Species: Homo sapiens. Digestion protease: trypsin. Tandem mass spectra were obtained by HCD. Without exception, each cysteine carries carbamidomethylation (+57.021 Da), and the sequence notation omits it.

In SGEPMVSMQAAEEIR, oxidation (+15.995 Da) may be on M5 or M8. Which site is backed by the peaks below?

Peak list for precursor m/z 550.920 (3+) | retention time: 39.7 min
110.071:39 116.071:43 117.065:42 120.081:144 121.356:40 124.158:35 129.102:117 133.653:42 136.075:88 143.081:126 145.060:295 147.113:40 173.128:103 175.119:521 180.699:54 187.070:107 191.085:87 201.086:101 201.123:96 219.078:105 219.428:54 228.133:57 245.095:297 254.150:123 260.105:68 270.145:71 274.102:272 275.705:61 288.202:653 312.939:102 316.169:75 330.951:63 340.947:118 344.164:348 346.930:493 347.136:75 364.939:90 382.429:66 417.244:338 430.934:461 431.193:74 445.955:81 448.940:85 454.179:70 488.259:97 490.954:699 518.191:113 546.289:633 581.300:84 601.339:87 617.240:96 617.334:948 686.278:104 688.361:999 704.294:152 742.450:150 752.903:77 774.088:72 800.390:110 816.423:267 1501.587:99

Checked against b5 at 518.191 and b7 at 704.294: M5 fits, no fit for M8. The location is M5: SGEPM(+15.99)VSMQAAEEIR.

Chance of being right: 0.99
Ion assignments: y1 +R 175.119, y2 +I 288.202, y3 +E 417.244, y4 +E 546.289, y6 +AA 688.361, y7 +Q 816.423, b2 +SG 145.060, b3 +E 274.102, b5 +PM(+15.99) 518.191, b7 +VS 704.294, b7-H2O 686.278, a2 117.065, internal AA 143.081, internal GE 187.070, internal SM-CO 191.085, internal AE 201.086, internal SM 219.078, internal PM(+15.99) 245.095, internal MQ 260.105, internal PM(+15.99)V 344.164, internal SMQ 347.136, internal PM(+15.99)VS 431.193